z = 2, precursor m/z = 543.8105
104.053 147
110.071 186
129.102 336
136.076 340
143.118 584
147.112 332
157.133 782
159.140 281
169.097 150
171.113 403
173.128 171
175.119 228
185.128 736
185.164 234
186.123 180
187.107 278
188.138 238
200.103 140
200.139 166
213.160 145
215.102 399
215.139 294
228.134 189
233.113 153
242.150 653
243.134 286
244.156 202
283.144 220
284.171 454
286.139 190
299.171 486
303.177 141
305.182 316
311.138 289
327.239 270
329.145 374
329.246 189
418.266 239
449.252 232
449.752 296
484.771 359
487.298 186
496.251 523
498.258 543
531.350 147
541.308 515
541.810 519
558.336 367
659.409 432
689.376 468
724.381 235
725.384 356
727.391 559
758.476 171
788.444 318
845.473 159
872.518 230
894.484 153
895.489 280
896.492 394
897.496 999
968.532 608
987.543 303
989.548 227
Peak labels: 175.12 y1, 303.18 y2, 487.30 y4, 558.34 y5, 689.38 y6, 788.44 y7, 987.54 y9, 171.11 b2, 299.17 b3, 541.31 y5-NH3, 894.48 b9-H2O, 143.12 a2, 104.05 immonium M
Plausible peptides:
* VAQVMAAIQR - 98%
Mods: none
Chemical formula: C46H83N15O13S
Calculated monoisotopic mass: 1085.6015 Da
Explained intensity: 20%
Bond coverage: 8 of 9
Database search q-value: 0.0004
Measured neutral mass: 1085.606 Da
Residues the ladder does not order: A7-I8
Likely also present: VDNVQILSAK (2+), giving 147.11 y1, 215.10 b2, 305.18 y3, 329.15 b3, 418.27 y4, 531.35 y5, 659.41 y6, 758.48 y7, 872.52 y8

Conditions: For digestion, trypsin was used. Spectra were acquired by HCD fragmentation; the instrument was Orbitrap Fusion.